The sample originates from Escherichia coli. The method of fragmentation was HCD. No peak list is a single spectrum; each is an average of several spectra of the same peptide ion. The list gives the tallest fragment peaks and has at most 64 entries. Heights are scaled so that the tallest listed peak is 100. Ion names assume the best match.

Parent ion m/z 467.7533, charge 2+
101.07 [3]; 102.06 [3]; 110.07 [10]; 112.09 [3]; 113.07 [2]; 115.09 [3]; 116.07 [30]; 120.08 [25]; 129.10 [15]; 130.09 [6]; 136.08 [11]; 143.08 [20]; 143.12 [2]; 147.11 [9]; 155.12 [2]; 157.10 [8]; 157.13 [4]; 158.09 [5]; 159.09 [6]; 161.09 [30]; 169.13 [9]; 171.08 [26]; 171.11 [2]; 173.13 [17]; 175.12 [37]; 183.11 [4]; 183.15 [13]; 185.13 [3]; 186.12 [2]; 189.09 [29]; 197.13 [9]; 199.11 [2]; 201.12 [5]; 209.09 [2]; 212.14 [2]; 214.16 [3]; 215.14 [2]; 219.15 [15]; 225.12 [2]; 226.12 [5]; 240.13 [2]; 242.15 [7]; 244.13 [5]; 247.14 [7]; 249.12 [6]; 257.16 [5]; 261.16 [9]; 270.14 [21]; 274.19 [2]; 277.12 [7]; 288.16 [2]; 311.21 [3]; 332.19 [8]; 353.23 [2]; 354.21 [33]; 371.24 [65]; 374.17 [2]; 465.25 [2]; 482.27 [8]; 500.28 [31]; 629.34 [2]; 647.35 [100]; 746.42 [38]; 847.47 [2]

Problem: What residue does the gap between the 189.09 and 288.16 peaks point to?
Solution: Spacing 99.07 -> valine (V), residue mass 99.07.

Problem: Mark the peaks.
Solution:
m/z 175.12: y(1) +R
m/z 274.19: y(2) +V
m/z 371.24: y(3) +P
m/z 500.28: y(4) +E
m/z 647.35: y(5) +F
m/z 746.42: y(6) +V
m/z 847.47: y(7) +T
m/z 189.09: b(2) +ST
m/z 288.16: b(3) +V
m/z 158.09: y(1)-NH3
m/z 257.16: y(2)-NH3
m/z 353.23: y(3)-H2O
m/z 354.21: y(3)-NH3
m/z 482.27: y(4)-H2O
m/z 629.34: y(5)-H2O
m/z 171.08: b(2)-H2O
m/z 270.14: b(3)-H2O
m/z 161.09: a(2)
m/z 169.13: internal PV-CO
m/z 173.13: internal TV-CO
m/z 183.11: internal TV-H2O
m/z 197.13: internal PV
m/z 201.12: internal TV
m/z 219.15: internal VF-CO
m/z 247.14: internal VF
m/z 249.12: internal FE-CO
m/z 277.12: internal FE
m/z 374.17: internal FEP
m/z 102.06: E immonium
m/z 112.09: R-NH3 immonium
m/z 120.08: F immonium

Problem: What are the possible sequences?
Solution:
1) STVFEPVR (prob. 99%)

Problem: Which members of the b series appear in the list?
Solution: b2 and b3.

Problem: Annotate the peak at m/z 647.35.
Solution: The ion observed at m/z 647.35 is y(5). It represents the last 5 residues (FEPVR), charge 1+.

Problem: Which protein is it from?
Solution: Dipeptide-binding protein (dppA, P23847), residues 506 to 513.